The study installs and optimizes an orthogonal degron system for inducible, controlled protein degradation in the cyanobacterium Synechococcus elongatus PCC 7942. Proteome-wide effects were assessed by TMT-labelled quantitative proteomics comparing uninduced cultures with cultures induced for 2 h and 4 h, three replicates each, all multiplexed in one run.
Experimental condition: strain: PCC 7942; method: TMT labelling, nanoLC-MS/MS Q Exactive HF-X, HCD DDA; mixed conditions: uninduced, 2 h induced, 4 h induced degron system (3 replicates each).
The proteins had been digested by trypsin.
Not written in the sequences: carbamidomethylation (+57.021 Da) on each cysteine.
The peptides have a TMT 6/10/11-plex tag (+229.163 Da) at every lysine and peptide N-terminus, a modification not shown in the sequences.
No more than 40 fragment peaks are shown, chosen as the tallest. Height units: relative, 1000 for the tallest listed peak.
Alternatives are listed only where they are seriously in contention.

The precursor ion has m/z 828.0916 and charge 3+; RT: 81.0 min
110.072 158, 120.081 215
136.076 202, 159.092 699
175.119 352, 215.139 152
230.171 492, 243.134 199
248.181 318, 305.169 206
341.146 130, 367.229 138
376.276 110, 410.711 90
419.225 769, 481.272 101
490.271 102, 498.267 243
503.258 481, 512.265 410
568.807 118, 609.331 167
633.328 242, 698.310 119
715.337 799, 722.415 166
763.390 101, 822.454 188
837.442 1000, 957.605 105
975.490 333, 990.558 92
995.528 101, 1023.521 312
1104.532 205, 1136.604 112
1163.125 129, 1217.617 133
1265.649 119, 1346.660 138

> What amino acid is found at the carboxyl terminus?
R, arginine.

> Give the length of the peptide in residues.
Number of residues: 18.

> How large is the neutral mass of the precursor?
Taking the proton mass 1.00728 off the m/z and then multiplying by 3 gives 2481.253 Da.

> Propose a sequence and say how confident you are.
HNQLDWIEIEFIPDQAER (confidence 0.99)

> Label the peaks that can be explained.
{"y1": 175.119, "y4": 503.258, "y6": 715.337, "y8": 975.490, "y9": 1104.532, "y10": 1217.617, "y11": 1346.660, "b1": 367.229, "b2": 481.272, "b3": 609.331, "b3++": 305.169, "b4": 722.415, "b5": 837.442, "b5++": 419.225, "b6": 1023.521, "b6++": 512.265, "b7": 1136.604, "b7++": 568.807, "b8": 1265.649, "b8++": 633.328, "y6-NH3": 698.310, "b5-NH3++": 410.711, "a6": 995.528, "IE-CO internal": 215.139, "IE internal": 243.134, "PDQ internal": 341.146, "Imm-H": 110.072, "Imm-F": 120.081, "Imm-W": 159.092, "intact tag": 230.171}

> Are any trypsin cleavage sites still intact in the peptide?
Zero missed sites.